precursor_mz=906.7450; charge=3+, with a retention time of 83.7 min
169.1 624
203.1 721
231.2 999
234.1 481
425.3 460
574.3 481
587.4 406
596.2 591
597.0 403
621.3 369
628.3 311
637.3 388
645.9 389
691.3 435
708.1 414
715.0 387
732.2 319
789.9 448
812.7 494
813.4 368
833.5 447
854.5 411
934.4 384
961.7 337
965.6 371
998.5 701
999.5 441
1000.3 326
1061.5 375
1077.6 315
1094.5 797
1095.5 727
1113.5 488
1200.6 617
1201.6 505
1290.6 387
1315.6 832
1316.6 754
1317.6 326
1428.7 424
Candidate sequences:
1) TELNYKN[+0.9840]TEPVLDSDGSYFM[+15.9949]YSK	0.55
2) TELN[+0.9840]YKNTEPVLDSDGSYFM[+15.9949]YSK	0.35
The peaks do not settle the modification site.
Ion assignments for the leading candidate: b2 = 231.2; y11 = 1315.6; b9 = 1094.5; y11 isotope = 1316.6; a2 = 203.1; y8 = 998.5; y10 = 1200.6; b10++ = 596.2; y10 isotope = 1201.6; y9 = 1113.5; y2 = 234.1; y8 isotope = 999.5; y5 = 691.3; y12 = 1428.7; y6 = 854.5; b11++ = 645.9; y12++ = 715.0; b11 = 1290.6; b8 = 965.6; b5 = 621.3; b9-NH3 = 1077.6

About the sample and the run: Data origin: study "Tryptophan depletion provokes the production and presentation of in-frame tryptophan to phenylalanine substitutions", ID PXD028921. Sample: Homo sapiens. The sample: material: cells; treatment: interferon-gamma; extract: anti-V5 immunoprecipitation, in-gel tryptic digest; method: nanoLC-MS/MS, Orbitrap Fusion. Proteins were proteolysed with trypsin. Fragmentation = HCD. Fragment m/z values are accurate only to about 0.5.